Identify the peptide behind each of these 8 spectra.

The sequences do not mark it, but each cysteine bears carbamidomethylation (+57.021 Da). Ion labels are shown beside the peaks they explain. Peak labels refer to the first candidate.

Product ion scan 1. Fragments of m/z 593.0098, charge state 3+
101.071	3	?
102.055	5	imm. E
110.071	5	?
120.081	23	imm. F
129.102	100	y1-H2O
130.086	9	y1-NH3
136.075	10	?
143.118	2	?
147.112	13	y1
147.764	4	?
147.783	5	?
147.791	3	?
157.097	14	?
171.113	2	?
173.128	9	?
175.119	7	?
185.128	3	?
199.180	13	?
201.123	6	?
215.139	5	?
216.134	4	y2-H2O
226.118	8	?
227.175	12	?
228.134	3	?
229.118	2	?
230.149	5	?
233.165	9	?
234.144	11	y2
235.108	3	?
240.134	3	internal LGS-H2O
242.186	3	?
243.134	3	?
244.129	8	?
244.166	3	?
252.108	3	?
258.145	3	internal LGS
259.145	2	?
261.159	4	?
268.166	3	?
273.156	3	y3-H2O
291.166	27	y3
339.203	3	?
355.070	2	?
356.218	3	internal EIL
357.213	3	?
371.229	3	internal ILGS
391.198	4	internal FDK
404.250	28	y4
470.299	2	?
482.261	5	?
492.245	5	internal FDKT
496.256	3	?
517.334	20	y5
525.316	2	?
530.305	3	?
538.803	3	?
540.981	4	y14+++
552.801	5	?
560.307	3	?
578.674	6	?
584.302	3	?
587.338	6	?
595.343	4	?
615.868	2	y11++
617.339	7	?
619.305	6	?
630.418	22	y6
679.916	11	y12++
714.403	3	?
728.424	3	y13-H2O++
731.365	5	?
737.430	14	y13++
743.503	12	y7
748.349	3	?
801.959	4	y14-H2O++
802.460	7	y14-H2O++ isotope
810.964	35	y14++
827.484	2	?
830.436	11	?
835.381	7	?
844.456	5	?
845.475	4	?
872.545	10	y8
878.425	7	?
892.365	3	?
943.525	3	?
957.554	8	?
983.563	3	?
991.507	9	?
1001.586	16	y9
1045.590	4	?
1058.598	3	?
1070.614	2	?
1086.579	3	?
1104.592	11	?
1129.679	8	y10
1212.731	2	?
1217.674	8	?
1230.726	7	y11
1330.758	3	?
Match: [Acetyl]-IFDKTKEEILILGSK picked at isotope +1
ID confidence: secure

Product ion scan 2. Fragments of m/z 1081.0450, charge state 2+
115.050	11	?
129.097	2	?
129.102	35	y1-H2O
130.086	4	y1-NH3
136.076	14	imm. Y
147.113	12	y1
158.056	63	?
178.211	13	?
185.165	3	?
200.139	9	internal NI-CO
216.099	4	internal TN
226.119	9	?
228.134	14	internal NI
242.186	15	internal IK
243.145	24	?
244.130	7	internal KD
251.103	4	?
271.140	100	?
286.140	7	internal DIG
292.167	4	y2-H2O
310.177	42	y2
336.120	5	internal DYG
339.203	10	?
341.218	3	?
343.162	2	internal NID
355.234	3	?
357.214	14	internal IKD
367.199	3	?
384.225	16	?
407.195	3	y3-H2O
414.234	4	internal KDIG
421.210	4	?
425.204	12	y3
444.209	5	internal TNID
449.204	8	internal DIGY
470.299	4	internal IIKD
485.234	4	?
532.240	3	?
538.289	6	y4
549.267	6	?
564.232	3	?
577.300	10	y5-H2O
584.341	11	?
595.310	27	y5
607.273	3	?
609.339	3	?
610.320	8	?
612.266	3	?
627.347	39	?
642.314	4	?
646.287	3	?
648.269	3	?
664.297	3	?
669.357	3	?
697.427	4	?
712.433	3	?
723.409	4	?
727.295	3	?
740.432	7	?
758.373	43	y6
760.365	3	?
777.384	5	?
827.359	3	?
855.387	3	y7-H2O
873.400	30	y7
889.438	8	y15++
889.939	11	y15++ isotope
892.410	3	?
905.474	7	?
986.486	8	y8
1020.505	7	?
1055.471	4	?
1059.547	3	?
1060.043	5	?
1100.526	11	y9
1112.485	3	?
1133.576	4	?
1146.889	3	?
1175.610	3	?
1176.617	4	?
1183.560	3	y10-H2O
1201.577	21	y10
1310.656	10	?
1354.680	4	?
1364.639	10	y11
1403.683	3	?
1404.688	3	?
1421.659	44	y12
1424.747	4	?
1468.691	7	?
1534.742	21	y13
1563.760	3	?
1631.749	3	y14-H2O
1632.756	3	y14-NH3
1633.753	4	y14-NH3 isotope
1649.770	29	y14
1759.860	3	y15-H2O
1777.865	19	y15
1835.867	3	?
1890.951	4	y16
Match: [Acetyl]-N[Deamidated]IIKDIGYTNIDYGLDYK
ID confidence: secure

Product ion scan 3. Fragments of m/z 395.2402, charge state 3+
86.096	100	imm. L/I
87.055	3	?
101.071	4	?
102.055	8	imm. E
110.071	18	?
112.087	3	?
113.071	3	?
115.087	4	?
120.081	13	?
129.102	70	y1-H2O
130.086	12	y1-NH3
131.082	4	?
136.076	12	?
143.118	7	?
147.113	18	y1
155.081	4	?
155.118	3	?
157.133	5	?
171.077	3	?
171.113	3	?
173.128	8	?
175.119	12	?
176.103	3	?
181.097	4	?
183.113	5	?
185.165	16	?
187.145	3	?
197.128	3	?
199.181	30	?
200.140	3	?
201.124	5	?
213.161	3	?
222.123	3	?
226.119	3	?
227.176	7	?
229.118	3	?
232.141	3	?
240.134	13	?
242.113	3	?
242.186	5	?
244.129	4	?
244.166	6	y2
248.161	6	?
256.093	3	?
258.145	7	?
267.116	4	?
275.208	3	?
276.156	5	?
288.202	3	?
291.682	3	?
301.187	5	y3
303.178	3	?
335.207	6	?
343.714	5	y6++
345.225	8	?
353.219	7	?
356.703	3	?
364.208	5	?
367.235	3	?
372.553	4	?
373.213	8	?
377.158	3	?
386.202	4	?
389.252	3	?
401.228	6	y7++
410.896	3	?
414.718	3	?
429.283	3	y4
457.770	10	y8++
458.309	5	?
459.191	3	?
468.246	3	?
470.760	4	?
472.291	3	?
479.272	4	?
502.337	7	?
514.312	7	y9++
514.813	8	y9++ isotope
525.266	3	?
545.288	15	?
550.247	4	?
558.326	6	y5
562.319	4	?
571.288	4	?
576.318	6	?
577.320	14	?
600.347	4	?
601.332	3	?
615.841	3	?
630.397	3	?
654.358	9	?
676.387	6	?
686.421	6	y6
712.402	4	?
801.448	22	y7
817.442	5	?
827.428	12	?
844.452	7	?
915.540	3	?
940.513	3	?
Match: [Acetyl]-ILIDKEKGPK picked at isotope +1
ID confidence: probable

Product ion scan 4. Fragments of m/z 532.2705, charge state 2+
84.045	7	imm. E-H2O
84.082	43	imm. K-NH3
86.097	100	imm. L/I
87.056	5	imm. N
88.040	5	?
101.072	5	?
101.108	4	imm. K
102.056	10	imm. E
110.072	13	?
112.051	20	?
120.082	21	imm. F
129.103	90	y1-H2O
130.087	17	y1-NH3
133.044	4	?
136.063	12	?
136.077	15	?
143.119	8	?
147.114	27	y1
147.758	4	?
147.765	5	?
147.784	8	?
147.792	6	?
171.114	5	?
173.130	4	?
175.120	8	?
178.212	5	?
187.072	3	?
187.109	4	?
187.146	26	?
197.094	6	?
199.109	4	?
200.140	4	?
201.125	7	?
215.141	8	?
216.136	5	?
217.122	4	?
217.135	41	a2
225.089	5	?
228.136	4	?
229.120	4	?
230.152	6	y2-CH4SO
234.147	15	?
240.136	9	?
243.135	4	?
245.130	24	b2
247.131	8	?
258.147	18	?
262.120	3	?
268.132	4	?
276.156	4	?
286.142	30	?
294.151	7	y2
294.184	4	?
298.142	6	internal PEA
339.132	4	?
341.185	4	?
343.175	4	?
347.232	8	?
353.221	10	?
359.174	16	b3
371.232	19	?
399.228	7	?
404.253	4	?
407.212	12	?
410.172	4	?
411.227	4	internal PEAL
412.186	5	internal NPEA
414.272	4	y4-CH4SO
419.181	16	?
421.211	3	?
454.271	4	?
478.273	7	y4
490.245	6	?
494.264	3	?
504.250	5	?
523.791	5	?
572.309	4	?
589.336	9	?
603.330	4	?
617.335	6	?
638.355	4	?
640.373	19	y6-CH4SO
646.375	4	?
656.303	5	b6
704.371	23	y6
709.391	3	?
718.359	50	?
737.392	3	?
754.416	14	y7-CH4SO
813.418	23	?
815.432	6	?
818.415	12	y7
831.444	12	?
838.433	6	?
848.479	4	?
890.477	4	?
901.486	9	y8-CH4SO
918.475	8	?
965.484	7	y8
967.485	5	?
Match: PFNPEALM[Oxidation]K picked at isotope +1
ID confidence: secure

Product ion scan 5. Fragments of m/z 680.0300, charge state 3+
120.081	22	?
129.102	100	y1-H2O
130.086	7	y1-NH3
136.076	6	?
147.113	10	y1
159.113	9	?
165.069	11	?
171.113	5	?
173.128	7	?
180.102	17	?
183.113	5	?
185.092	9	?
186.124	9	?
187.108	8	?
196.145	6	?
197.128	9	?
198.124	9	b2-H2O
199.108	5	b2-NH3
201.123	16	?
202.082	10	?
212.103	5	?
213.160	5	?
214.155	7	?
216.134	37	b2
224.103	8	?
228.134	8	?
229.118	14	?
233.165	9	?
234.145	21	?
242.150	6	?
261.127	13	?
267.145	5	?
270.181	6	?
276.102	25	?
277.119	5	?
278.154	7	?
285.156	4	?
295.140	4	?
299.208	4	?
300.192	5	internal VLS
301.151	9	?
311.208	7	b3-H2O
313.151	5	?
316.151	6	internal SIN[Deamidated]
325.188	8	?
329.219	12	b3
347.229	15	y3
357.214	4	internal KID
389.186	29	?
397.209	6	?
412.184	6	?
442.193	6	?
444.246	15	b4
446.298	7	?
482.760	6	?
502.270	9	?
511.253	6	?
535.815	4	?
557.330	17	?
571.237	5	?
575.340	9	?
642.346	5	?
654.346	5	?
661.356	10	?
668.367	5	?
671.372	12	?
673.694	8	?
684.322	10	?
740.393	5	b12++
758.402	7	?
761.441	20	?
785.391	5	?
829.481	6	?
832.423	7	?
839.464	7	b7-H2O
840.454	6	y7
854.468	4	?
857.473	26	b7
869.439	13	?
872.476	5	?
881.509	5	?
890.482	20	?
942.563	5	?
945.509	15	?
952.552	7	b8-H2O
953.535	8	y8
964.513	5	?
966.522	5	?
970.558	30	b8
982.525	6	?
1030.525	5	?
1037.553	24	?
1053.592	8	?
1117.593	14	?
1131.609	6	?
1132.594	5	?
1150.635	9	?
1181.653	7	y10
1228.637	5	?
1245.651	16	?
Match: KSIN[Deamidated]VWKIDINS[Phospho]VLSIK
ID confidence: probable

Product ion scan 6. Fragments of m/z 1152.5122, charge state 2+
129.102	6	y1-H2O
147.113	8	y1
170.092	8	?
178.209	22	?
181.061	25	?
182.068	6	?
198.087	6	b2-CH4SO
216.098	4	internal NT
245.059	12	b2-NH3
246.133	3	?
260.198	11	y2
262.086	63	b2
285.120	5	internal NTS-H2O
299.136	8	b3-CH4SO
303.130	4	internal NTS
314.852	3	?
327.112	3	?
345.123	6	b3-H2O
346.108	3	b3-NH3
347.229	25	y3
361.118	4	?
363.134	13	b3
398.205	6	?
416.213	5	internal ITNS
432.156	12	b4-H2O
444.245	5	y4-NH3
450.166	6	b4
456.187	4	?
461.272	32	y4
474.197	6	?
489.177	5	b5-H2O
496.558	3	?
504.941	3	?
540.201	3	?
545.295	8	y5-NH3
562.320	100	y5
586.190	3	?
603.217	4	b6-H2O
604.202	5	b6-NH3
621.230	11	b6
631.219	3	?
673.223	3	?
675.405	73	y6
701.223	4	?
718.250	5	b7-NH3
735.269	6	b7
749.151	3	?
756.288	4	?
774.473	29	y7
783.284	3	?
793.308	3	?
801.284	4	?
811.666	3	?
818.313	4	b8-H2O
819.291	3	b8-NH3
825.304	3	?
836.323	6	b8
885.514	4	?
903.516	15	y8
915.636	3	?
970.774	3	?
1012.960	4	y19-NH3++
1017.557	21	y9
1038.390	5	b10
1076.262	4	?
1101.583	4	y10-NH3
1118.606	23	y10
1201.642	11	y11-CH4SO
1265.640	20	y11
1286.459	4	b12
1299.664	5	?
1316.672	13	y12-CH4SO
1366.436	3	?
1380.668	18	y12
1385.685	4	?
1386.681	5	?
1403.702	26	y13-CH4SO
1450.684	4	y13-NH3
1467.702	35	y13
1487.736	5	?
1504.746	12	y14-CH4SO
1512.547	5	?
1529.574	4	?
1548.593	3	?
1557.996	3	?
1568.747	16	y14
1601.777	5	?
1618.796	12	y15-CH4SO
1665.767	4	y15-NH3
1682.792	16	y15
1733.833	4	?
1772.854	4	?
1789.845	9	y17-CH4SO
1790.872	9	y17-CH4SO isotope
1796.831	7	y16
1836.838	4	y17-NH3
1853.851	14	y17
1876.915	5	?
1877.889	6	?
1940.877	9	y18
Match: NM[Oxidation]TSGNNTSDM[Oxidation]TNEVITNSLK picked at isotope +1
ID confidence: secure

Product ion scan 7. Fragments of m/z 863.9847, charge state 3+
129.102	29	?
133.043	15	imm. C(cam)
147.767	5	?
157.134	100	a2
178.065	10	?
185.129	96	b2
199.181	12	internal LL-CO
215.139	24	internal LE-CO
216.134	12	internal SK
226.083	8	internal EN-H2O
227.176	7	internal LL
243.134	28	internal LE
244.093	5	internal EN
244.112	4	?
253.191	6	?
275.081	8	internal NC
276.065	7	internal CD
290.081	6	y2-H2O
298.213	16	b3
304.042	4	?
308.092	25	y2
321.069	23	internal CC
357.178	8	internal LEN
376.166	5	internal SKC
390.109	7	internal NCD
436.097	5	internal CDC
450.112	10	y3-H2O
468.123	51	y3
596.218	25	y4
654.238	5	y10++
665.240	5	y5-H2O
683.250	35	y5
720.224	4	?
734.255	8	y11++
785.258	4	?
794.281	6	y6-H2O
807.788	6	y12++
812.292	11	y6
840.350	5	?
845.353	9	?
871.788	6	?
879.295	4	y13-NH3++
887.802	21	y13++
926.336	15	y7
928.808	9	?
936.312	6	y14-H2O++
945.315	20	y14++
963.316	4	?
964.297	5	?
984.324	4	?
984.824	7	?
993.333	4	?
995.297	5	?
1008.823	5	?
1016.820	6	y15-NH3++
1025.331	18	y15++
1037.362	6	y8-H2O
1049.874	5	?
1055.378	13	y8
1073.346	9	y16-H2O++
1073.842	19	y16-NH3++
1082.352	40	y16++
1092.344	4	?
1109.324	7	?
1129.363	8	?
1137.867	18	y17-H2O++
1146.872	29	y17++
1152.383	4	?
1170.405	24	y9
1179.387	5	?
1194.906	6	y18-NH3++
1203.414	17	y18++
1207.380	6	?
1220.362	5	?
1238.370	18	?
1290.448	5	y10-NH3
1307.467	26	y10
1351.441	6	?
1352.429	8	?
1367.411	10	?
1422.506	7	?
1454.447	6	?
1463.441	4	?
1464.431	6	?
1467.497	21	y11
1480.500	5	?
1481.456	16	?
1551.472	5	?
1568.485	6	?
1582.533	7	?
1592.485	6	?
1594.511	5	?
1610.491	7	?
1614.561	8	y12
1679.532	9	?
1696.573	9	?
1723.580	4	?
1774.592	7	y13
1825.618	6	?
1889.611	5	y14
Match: ALLENCDCFCHDENESKCCE
ID confidence: secure

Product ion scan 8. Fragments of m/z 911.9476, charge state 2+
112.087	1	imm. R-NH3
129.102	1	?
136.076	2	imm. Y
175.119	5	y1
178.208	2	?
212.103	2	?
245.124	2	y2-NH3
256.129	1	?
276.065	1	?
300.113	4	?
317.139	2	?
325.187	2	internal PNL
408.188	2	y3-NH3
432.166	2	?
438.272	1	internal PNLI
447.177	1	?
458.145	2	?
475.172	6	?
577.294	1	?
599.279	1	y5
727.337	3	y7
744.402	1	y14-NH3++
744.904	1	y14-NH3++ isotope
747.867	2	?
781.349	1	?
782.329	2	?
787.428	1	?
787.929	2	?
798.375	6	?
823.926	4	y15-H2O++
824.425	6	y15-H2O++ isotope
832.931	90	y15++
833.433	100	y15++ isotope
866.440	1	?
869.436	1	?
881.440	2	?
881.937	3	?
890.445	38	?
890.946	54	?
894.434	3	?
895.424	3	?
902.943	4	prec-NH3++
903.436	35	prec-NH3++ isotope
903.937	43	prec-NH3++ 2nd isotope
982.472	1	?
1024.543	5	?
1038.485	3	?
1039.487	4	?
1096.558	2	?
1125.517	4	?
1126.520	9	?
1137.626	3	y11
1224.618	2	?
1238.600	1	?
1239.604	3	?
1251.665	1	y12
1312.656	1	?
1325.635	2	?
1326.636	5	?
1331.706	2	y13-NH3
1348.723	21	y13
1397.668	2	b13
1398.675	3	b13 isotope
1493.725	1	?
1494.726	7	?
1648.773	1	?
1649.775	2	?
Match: [Acetyl]-DCRPNLIIAGASSYSR picked at isotope +1
ID confidence: probable

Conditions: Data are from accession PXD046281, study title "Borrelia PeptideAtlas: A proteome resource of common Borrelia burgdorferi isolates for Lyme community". The sample was sourced from Borreliella burgdorferi. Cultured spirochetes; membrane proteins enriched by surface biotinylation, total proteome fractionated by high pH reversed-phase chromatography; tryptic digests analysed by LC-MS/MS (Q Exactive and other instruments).